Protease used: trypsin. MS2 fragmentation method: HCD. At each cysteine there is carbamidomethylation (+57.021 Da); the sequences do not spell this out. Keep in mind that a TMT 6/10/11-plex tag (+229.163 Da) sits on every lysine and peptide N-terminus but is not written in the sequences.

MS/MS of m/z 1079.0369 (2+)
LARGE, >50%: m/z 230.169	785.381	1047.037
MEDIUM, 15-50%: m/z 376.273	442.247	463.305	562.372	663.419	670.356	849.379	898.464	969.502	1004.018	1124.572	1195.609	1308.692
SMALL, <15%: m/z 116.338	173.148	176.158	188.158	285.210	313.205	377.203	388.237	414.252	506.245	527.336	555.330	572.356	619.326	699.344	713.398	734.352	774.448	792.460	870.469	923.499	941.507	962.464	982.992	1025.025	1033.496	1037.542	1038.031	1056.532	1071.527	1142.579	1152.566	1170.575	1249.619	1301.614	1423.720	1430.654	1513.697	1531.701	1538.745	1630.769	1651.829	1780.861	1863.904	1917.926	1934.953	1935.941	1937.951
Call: M(+15.99)EIDDLASNMETVSK
Estimated confidence: 0.99
Intensity explained: 81%
Backbone bonds with an ion: 14 of 14
Peak assignments:
tag ion	230.169
y1	376.273
b1	377.203
b2-CH4SO	442.247
y2	463.305
b2	506.245
b3-CH4SO	555.330
y3	562.372
b3	619.326
y4	663.419
b4-CH4SO	670.356
b4	734.352
y5-H2O	774.448
b5-CH4SO	785.381
y5	792.460
b5	849.379
b6-CH4SO	898.464
y6	923.499
b6	962.464
b7-CH4SO	969.502
b7	1033.496
y7	1037.542
precursor-CH4SO^2	1047.037
b8-CH4SO	1056.532
y8	1124.572
b9-CH4SO	1170.575
y9	1195.609
b10-CH4SO	1301.614
y10	1308.692
y11	1423.720
b11-CH4SO	1430.654
b12-CH4SO	1531.701
y12	1538.745
b13-CH4SO	1630.769
y13	1651.829
y14	1780.861